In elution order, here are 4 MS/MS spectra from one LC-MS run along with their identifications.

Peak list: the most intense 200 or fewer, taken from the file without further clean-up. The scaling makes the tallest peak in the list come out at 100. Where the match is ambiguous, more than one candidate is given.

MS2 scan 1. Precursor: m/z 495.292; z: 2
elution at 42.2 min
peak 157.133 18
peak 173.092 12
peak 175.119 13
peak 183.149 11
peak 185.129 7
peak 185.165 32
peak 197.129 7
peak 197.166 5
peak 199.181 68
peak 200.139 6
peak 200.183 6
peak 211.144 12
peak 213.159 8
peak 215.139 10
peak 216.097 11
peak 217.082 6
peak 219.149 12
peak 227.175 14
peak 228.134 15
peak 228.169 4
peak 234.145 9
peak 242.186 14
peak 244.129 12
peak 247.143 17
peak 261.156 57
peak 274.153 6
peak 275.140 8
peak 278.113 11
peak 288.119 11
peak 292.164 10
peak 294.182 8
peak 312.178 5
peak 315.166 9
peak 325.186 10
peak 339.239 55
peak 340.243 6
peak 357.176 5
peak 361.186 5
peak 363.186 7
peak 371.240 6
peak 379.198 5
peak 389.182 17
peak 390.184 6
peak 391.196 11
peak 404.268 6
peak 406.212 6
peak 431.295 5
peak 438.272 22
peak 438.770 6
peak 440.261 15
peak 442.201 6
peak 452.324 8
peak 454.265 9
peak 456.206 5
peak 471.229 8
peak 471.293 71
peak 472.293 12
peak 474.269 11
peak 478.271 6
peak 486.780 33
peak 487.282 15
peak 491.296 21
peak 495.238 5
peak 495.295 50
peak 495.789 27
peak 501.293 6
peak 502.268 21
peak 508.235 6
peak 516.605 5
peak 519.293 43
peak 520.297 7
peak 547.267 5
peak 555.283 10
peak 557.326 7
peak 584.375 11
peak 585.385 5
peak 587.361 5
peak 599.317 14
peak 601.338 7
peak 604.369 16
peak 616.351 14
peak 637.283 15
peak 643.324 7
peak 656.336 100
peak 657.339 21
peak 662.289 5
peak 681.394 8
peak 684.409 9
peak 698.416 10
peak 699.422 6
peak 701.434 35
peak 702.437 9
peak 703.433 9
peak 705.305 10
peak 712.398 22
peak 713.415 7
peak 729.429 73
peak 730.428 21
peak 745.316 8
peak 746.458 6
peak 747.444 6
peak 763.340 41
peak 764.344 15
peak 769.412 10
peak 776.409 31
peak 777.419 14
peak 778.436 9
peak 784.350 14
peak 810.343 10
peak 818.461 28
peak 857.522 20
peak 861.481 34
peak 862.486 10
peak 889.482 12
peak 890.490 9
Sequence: KYNLPLKN
P(correct): 99%
Marked peaks:
m/z 729.429: b6+
m/z 471.293: y4+
m/z 261.156: y2+
m/z 339.239: internal-PLK
m/z 495.295: parent++
m/z 519.293: b4+
m/z 701.434: a6+
m/z 861.481: y7+
m/z 486.780: parent-NH3++
m/z 712.398: b6-NH3+
m/z 438.272: internal-NLPL
m/z 730.428: b6+ 13C
m/z 491.296: a4+
m/z 502.268: b4-NH3+
m/z 857.522: b7+
m/z 389.182: b3-NH3+
m/z 487.282: parent-NH3++ 13C
m/z 599.317: b5-NH3+
m/z 616.351: b5+
m/z 244.129: y2-NH3+
m/z 472.293: y4+ 13C
m/z 584.375: y5+
m/z 391.196: internal-YNL
m/z 698.416: y6+
m/z 862.486: y7+ 13C
m/z 292.164: b2+
m/z 325.186: internal-NLP
m/z 702.437: a6+ 13C
m/z 454.265: y4-NH3+
m/z 452.324: internal-LPLK
m/z 275.140: b2-NH3+
m/z 681.394: y6-NH3+
m/z 520.297: b4+ 13C
m/z 274.153: b2-H2O+
m/z 406.212: b3+
m/z 390.184: b3-NH3+ 13C
m/z 340.243: internal-PLK 13C
m/z 699.422: y6+ 13C
Probably co-isolated: TADVTGTVVK (2+), giving b2+ 173.092, b3+ 288.119, y6+ 604.369, y7+ 703.433, y8+ 818.461

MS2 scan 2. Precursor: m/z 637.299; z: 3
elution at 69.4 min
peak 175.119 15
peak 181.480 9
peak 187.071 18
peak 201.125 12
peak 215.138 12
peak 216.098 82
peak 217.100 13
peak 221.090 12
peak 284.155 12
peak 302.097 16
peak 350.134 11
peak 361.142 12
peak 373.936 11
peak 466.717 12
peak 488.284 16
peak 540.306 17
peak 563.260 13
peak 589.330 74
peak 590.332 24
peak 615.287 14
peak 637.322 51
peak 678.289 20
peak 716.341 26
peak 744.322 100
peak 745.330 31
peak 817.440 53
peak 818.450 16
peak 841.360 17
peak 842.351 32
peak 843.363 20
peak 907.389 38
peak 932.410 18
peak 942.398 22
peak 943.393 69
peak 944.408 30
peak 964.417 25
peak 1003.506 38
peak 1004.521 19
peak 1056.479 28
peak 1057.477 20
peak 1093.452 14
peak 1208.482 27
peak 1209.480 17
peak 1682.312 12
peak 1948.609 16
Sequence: GATRGDGEYGEDITNNLK
P(correct): 90%
Marked peaks:
m/z 744.322: b8+
m/z 216.098: internal-TN
m/z 589.330: y5+
m/z 817.440: y7+
m/z 907.389: b9+
m/z 1003.506: y9+
m/z 745.330: b8+ 13C
m/z 1208.482: b12+
m/z 964.417: b10+
m/z 590.332: y5+ 13C
m/z 187.071: internal-GE
m/z 1209.480: b12+ 13C
m/z 302.097: internal-DGE
m/z 488.284: y4+
m/z 818.450: y7+ 13C
m/z 615.287: b7+
m/z 1093.452: b11+
m/z 217.100: internal-TN 13C
m/z 215.138: internal-IT
m/z 221.090: internal-YG
m/z 350.134: internal-GEY

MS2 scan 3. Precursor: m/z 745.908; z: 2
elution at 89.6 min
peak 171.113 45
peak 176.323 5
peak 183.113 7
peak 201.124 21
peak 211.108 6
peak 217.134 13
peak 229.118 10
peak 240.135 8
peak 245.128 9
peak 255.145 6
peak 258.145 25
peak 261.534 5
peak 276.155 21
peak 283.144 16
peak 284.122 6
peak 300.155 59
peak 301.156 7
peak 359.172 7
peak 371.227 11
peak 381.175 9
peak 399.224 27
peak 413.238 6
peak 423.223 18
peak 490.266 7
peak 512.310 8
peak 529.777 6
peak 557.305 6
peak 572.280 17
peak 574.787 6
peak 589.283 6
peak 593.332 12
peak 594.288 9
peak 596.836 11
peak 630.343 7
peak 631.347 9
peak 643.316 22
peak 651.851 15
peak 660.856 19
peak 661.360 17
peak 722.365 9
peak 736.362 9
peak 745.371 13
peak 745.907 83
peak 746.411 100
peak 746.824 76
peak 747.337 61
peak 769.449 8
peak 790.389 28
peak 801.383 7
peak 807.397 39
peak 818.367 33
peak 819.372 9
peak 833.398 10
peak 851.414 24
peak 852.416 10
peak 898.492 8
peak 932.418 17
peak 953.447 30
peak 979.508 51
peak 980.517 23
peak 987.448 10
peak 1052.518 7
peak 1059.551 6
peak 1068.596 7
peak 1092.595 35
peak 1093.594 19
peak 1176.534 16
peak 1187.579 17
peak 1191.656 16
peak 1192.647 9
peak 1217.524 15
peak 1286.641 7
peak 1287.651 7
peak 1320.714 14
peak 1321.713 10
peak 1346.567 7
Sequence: AVEVLKEEGIFEK
P(correct): 99%
Marked peaks:
m/z 746.411: parent++ 13C
m/z 745.907: parent++
m/z 300.155: b3+
m/z 979.508: y8+
m/z 171.113: b2+
m/z 1092.595: y9+
m/z 399.224: b4+
m/z 258.145: y2-H2O+
m/z 851.414: y7+
m/z 980.517: y8+ 13C
m/z 276.155: y2+
m/z 201.124: internal-VE-CO
m/z 660.856: y11++
m/z 1093.594: y9+ 13C
m/z 423.223: y3+
m/z 661.360: y11++ 13C
m/z 1191.656: y10+
m/z 651.851: y11-H2O++
m/z 1320.714: y11+
m/z 593.332: y5+
m/z 371.227: a4+
m/z 833.398: y7-H2O+
m/z 1321.713: y11+ 13C
m/z 852.416: y7+ 13C
m/z 229.118: internal-VE
m/z 722.365: y6+
m/z 512.310: b5+
m/z 898.492: b8+
m/z 769.449: b7+
m/z 490.266: y8++
m/z 1068.596: b10+
m/z 301.156: b3+ 13C
m/z 211.108: internal-VE-H2O

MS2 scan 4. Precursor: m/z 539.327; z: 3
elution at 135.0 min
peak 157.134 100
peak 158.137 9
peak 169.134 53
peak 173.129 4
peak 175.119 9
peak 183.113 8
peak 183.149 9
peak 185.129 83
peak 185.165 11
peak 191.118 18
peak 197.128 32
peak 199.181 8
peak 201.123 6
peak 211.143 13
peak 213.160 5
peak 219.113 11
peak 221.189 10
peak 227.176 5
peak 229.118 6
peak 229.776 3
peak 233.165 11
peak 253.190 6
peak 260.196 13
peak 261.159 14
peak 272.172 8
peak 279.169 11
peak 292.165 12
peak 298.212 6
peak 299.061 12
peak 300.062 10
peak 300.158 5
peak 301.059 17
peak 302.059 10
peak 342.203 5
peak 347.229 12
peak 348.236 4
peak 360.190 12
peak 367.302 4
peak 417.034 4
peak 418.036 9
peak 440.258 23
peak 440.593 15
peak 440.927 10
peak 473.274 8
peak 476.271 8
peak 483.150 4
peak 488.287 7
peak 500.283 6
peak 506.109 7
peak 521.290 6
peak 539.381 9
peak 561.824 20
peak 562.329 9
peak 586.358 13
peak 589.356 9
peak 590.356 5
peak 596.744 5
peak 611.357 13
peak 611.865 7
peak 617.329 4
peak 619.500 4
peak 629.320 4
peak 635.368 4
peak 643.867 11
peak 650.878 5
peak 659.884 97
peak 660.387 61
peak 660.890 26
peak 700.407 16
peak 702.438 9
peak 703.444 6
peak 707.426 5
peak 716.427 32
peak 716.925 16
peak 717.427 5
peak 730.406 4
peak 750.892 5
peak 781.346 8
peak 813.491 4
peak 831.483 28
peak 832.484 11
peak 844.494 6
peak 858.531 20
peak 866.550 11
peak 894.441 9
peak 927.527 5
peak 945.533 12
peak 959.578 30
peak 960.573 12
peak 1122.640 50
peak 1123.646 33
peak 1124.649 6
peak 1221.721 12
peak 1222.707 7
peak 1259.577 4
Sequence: ALLPVYKELLESLK
P(correct): 99%
Marked peaks:
m/z 157.134: a2+
m/z 659.884: y11++
m/z 185.129: b2+
m/z 660.387: y11++ 13C
m/z 169.134: internal-PV-CO
m/z 1122.640: y9+
m/z 1123.646: y9+ 13C
m/z 197.128: internal-PV
m/z 716.427: y12++
m/z 959.578: y8+
m/z 831.483: y7+
m/z 660.890: y11++ 13C2
m/z 440.258: y11+++
m/z 561.824: y9++
m/z 716.925: y12++ 13C
m/z 440.593: y11+++ 13C
m/z 260.196: y2+
m/z 611.357: y10++
m/z 211.143: internal-LP
m/z 360.190: internal-PVY
m/z 347.229: y3+
m/z 292.165: internal-YK
m/z 960.573: y8+ 13C
m/z 832.484: y7+ 13C
m/z 440.927: y11+++ 13C2
m/z 702.438: y6+
m/z 562.329: y9++ 13C
m/z 589.356: y5+
m/z 158.137: a2+ 13C
m/z 183.149: internal-LP-CO
m/z 199.181: internal-LL-CO
m/z 476.271: y4+
m/z 183.113: internal-SL-H2O
m/z 473.274: internal-LPVY
m/z 488.287: internal-PVYK
m/z 298.212: b3+
m/z 1124.649: y9+ 13C2
m/z 201.123: internal-SL
m/z 703.444: y6+ 13C
m/z 590.356: y5+ 13C
m/z 707.426: y12-H2O++
m/z 650.878: y11-H2O++
m/z 227.176: internal-LL
m/z 717.427: y12++ 13C2
m/z 617.329: internal-PVYKE
m/z 348.236: y3+ 13C
m/z 173.129: internal-SL-CO

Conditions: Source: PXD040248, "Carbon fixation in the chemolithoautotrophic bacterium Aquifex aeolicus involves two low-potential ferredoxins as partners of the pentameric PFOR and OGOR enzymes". Source organism: Aquifex aeolicus. The sample: strain: VF5; material: cells; medium: SME mineral medium with H2/CO2 and thiosulfate; time: late exponential phase; extract: soluble fraction. The protease here was trypsin. Fragmentation was carried out by HCD, with Q Exactive as the instrument.